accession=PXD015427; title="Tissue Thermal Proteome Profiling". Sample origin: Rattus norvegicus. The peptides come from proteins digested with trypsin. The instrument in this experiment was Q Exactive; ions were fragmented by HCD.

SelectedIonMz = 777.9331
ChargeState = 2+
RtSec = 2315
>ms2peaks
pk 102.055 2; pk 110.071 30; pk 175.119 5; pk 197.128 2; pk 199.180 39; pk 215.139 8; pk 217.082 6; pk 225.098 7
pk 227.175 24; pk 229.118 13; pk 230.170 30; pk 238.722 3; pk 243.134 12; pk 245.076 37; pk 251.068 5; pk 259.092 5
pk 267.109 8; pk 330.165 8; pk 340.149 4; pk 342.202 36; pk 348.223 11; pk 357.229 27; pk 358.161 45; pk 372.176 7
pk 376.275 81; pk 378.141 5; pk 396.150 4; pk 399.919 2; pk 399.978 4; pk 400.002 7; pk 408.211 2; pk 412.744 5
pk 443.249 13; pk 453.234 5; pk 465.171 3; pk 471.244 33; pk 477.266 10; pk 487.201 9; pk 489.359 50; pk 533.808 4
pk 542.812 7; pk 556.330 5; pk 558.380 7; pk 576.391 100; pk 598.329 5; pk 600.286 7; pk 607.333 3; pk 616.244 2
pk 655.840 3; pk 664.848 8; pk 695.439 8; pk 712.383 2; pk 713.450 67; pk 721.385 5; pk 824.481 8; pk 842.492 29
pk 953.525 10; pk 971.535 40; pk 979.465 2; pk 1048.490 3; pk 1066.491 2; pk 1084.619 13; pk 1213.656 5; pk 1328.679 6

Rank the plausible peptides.
ILDEIEEHSIK[TMT6plex]
Match probability: 0.99

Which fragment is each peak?
y1+ at 376.275 | y2+ at 489.359 | y3+ at 576.391 | y4+ at 713.450 | y5+ at 842.492 | y6+ at 971.535 | y7+ at 1084.619 | y7++ at 542.812 | y8+ at 1213.656 | y8++ at 607.333 | y9+ at 1328.679 | y9++ at 664.848 | y10++ at 721.385 | b2+ at 227.175 | b3+ at 342.202 | b4+ at 471.244 | b8+ at 979.465 | y3-H2O+ at 558.380 | y4-H2O+ at 695.439 | y5-H2O+ at 824.481 | y5-H2O++ at 412.744 | y6-H2O+ at 953.525 | y6-H2O++ at 477.266 | y7-H2O++ at 533.808 | y8-H2O++ at 598.329 | y9-H2O++ at 655.840 | y10-H2O++ at 712.383 | b4-H2O+ at 453.234 | b9-H2O+ at 1048.490 | a2+ at 199.180 | a4+ at 443.249 | int EI-CO at 215.139 | int DE-CO at 217.082 | int HS at 225.098 | int LD at 229.118 | int EI at 243.134 | int DE at 245.076 | int EE at 259.092 | int EH at 267.109 | int LDE-H2O at 340.149 | int LDE at 358.161 | int EIE at 372.176 | int EEH-H2O at 378.141 | int EEH at 396.150 | int DEIE at 487.201 | imm(E) at 102.055 | imm(H) at 110.071 | tag ion at 230.170